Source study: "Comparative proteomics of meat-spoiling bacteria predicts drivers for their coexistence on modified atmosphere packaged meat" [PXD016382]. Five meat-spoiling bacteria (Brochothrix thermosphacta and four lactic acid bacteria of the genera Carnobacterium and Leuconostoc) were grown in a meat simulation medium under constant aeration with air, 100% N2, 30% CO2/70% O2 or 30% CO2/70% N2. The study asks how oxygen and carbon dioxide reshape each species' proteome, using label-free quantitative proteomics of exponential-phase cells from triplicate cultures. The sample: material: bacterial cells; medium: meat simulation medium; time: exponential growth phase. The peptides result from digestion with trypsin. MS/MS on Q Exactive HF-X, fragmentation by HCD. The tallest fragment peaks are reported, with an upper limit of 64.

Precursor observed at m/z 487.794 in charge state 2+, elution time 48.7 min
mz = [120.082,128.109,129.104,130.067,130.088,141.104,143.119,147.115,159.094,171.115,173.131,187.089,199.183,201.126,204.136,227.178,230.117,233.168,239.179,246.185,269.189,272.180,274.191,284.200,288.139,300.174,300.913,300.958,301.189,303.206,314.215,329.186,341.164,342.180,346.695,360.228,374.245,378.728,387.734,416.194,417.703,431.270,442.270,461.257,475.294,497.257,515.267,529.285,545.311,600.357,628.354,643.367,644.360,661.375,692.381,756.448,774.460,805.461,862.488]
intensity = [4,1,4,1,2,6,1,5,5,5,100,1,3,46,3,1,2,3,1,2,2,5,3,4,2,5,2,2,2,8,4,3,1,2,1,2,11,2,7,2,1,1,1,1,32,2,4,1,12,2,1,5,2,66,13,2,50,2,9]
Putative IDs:
1. SLIWTAGVK (99%)
Mods: none | Monoisotopic mass: 973.5597 Da | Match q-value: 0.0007 | Observed mass: 973.573 Da | Order taken from the database: S1-L2
Annotation:
129.104: y1-H2O
130.088: y1-NH3
147.115: y1
159.094: immonium W
173.131: a2
199.183: internal LI-CO
201.126: b2
227.178: internal LI
230.117: internal TAG
246.185: y2
272.180: internal IW-CO
288.139: internal WT
300.174: internal IW
303.206: y3
314.215: b3
329.186: internal TAGV
374.245: y4
378.728: y7-H2O++
387.734: y7++
416.194: internal WTAG
475.294: y5
643.367: y6-H2O
661.375: y6
756.448: y7-H2O
774.460: y7